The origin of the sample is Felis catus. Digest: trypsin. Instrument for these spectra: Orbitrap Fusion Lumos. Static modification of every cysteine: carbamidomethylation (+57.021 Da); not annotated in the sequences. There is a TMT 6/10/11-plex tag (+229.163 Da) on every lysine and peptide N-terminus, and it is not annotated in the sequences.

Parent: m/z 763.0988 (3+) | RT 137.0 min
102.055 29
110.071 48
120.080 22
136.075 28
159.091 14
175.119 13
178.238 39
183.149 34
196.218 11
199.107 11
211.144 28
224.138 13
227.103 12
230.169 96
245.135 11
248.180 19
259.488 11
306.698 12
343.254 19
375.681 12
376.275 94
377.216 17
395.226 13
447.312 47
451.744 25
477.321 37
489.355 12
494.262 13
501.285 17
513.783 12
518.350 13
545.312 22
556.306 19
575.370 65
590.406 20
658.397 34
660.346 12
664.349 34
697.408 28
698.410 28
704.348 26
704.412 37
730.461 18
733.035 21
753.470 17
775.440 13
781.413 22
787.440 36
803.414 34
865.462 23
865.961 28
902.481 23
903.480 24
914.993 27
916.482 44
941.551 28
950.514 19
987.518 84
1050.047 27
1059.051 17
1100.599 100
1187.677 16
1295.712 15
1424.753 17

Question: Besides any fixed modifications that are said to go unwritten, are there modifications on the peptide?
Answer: No.

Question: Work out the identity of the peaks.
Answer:
| m/z | ion |
|---|---|
| 102.055 | immonium E |
| 230.169 | tag ion |
| 376.275 | y1 |
| 447.312 | y2 |
| 518.350 | y3 |
| 545.312 | b3 |
| 575.370 | y4 |
| 658.397 | b4 |
| 704.412 | y5 |
| 787.440 | b5 |
| 916.482 | b6 |
| 987.518 | b7 |
| 1100.599 | b8 |
| 1187.677 | y10 |

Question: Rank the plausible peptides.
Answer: SVELEEALPLTTAEGAAK [0.99]

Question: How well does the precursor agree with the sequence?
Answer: Against the calculated m/z of 763.0981, the error is +0.9 ppm.